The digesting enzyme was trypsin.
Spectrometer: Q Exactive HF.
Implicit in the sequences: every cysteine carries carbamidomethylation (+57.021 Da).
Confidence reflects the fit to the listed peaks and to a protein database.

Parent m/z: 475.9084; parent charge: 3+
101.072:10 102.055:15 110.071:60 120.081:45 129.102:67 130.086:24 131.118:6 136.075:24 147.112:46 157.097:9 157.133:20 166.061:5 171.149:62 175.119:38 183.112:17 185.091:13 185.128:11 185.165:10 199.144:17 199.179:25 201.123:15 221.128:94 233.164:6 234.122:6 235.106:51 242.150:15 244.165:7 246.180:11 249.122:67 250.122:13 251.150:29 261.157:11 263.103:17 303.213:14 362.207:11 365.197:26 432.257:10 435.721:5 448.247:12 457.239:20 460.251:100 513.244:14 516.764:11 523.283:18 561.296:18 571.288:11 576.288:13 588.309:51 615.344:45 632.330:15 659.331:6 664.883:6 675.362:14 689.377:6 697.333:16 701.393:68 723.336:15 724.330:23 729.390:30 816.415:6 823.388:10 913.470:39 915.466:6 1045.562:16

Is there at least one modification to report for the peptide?
Negative.

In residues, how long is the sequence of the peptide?
Length: 12 residues.

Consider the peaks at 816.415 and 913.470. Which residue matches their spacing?
For a gap of 97.055, the match is proline (P), with residue mass 97.053.

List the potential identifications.
1. DFLHPSPAEEKR (confident)

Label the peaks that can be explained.
y1 +R at 175.119; y2 +K at 303.213; y3 +E at 432.257; y4 +E at 561.296; y5 +A at 632.330; y6 +P at 729.390; y6^2+ at 365.197; y7 +S at 816.415; y8 +P at 913.470; y8^2+ at 457.239; b2 +DF at 263.103; b4 +LH at 513.244; b6 +PS at 697.333; y9-H2O^2+ at 516.764; a2 at 235.106; immonium E at 102.055; immonium H at 110.071; immonium F at 120.081
Probably mixed in: TFIQPSTR (2+, m/z 475.26): b2 at 249.122; b3 at 362.207; y4 at 460.251; y5 at 588.309; y6 at 701.393